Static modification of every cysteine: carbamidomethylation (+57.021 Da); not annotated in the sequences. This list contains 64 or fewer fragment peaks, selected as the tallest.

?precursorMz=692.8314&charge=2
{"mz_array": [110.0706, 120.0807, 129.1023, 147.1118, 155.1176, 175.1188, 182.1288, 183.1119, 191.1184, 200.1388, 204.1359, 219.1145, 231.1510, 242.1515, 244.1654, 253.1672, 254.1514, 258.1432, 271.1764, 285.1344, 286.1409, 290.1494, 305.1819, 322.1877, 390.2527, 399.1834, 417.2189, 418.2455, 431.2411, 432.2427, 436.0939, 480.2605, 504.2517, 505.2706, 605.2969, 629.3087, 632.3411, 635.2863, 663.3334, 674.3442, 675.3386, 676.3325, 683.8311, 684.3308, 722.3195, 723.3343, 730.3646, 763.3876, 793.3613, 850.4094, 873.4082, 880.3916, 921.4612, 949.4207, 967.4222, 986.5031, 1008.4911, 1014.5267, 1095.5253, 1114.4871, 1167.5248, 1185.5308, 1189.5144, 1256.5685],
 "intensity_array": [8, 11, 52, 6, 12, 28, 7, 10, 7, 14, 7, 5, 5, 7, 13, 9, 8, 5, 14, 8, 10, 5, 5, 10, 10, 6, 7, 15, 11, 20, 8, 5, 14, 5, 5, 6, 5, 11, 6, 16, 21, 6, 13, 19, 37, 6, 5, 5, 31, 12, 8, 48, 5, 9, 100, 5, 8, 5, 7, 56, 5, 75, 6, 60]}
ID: KAAFSSASMSGGAGR
Chance of being right: 99%
Next best: none
Calculated monoisotopic mass: 1383.6565 Da | Intensity explained: 63% | Bonds covered: 11 of 14 | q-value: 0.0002 | Taxon: Bos taurus | Observed mass: 1383.648 Da | Order taken from the database: G11-G14
Assigned peaks: {"imm. F": 120.0807, "y(1)+": 175.1188, "b(2)-H2O+": 182.1288, "b(2)-NH3+": 183.1119, "b(2)+": 200.1388, "b(3)-H2O+": 253.1672, "b(3)-NH3+": 254.1514, "b(3)+": 271.1764, "internal-AAF": 290.1494, "y(5)+": 417.2189, "b(4)+": 418.2455, "y(6)+": 504.2517, "b(5)+": 505.2706, "y(7)+": 635.2863, "parent-H2O++": 683.8311, "parent-H2O++ iso1": 684.3308, "y(8)+": 722.3195, "y(9)+": 793.3613, "y(10)+": 880.3916, "y(11)-H2O+": 949.4207, "y(11)+": 967.4222, "y(12)+": 1114.4871, "y(13)-H2O+": 1167.5248, "y(13)+": 1185.5308, "y(14)+": 1256.5685}

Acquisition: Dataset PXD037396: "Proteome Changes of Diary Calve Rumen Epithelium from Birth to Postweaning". The sample was prepared from Bos taurus. Protein cleavage by trypsin. Instrument and fragmentation method: Q Exactive HF, HCD.